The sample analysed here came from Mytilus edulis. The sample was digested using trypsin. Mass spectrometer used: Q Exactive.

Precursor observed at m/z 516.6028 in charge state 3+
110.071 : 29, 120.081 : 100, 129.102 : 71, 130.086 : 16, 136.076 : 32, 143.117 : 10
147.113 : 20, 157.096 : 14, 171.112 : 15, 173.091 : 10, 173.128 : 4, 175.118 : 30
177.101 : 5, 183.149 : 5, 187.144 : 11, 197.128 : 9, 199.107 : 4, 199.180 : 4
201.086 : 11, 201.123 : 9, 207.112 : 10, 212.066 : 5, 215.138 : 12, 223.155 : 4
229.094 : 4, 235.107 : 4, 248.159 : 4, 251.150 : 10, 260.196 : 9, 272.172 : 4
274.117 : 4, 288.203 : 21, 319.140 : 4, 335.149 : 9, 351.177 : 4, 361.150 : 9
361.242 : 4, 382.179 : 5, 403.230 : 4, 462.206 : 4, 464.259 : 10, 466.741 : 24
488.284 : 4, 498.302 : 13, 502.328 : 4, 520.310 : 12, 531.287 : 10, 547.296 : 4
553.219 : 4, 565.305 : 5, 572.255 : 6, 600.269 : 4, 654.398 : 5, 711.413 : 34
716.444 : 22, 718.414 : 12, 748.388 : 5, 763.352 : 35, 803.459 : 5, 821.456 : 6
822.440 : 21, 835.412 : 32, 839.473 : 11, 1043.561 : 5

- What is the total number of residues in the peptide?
  Residues: 15.

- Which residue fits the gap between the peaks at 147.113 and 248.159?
  Gap 101.046: threonine (T), residue mass 101.048.

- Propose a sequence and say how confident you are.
  * GVFSNGFQGGVHLTK: 0.99

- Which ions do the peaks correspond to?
  110.07 → immonium H
120.08 → immonium F
129.10 → a2
130.09 → y1-NH3
147.11 → y1
157.10 → b2
187.14 → int. LT-CO
197.13 → int. LT-H2O
207.11 → int. FS-CO
215.14 → int. LT
223.16 → int. HL-CO
235.11 → int. FS
248.16 → y2
251.15 → int. HL
319.14 → int. NGF
351.18 → int. GGVH
361.24 → y3
498.30 → y4
654.40 → y6
711.41 → y7
821.46 → y8-H2O
822.44 → y8-NH3
839.47 → y8
1043.56 → y10